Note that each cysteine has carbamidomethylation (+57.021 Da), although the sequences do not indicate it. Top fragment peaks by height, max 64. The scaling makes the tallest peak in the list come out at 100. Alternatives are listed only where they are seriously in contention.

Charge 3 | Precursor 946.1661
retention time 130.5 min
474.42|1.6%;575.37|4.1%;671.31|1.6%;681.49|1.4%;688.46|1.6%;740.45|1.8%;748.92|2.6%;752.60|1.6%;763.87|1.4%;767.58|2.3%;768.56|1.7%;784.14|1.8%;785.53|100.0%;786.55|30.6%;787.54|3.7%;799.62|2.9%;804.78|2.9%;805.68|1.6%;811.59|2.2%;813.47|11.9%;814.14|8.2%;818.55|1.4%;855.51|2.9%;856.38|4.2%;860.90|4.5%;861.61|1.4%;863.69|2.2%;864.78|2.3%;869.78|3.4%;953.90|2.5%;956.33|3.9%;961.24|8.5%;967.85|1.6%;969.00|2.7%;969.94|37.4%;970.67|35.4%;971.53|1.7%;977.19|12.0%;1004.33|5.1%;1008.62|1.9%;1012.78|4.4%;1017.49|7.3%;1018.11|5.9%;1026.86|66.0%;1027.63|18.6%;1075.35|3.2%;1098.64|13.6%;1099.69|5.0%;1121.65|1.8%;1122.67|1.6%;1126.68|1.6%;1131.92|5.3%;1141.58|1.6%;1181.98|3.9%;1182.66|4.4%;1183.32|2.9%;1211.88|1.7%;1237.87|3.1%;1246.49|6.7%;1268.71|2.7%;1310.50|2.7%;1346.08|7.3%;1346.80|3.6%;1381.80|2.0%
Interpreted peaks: y5 575.37, y7 785.53, y10 1098.64, b13 1268.71, b14 1381.80, b15++ 748.92, b16++ 813.47, b19++ 969.94, b20++ 1026.86, b21++ 1075.35, b22++ 1131.92, b24++ 1246.49, b25++ 1310.50, y7-H2O 767.58, b19-H2O++ 961.24, y7 isotope 786.55, y10 isotope 1099.69
Proposed sequence: VGLTEAAHGGDLFLDEIEALPLTQQAK 99%
Mods: none; Chemical formula: C126H202N32O42; Intensity explained: 61%; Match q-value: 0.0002; From protein: Transcriptional regulator (B9G79_04790, A0A1Z3N623); Neutral mass: 2835.476 Da; Order taken from the database: V1-F13, E18-A19, T23-Q24, A26-K27

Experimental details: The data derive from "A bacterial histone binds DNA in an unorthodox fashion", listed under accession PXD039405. Conditions of this sample: organism: Bdellovibrio bacteriovorus; material: cells; extract: sucrose gradient top fraction (soluble cytosolic proteins); method: LTQ Orbitrap Velos, CID, 120 min stepped gradient. Enzymatic digestion was performed using trypsin. Fragmentation was done with CID. Fragment tolerance: 0.5 m/z.